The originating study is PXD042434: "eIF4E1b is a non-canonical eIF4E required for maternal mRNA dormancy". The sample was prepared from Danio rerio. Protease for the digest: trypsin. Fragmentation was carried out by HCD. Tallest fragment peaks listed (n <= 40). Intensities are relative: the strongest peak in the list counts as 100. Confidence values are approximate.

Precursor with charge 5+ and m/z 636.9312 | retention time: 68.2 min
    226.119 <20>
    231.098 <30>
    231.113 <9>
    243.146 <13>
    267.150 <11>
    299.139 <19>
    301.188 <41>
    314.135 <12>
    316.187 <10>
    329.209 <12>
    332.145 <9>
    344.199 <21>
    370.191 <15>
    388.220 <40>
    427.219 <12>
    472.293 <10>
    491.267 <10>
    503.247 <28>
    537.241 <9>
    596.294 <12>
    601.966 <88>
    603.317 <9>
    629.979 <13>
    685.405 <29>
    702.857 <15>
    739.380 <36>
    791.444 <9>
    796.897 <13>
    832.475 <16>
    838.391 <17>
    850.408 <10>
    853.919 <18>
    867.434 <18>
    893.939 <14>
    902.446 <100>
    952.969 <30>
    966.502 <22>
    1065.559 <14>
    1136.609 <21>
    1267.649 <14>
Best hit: VNKPVFFTETLTPNSTHMAVVQHVDSPGK
Confidence in the match: very strong, 99%
Molecular formula: C142H222N38O43S
Monoisotopic mass: 3179.6074 Da
Precursor error: +3.8 ppm
Observed mass: 3179.620 Da
Residues the ladder does not order: V1-F6, T8-L11, S15-T16, A19-V20, H23-V24, P27-K29
Assigned peaks: 231.10 int. TE | 243.15 int. NK | 301.19 y3 | 314.14 int. TET-H2O | 316.19 int. TLT | 332.15 int. TET | 344.20 int. PVF | 370.19 y7++ | 388.22 y4 | 472.29 int. KPVF | 491.27 int. PVFF | 503.25 y5 | 537.24 int. PNSTH | 601.97 y17+++ | 685.41 b6 | 702.86 y13++ | 739.38 y7 | 796.90 y15++ | 832.48 b7 | 850.41 y8-NH3 | 853.92 y16++ | 867.43 y8 | 893.94 y17-NH3++ | 902.45 y17++ | 952.97 y18++ | 966.50 y9 | 1136.61 y11 | 1267.65 y12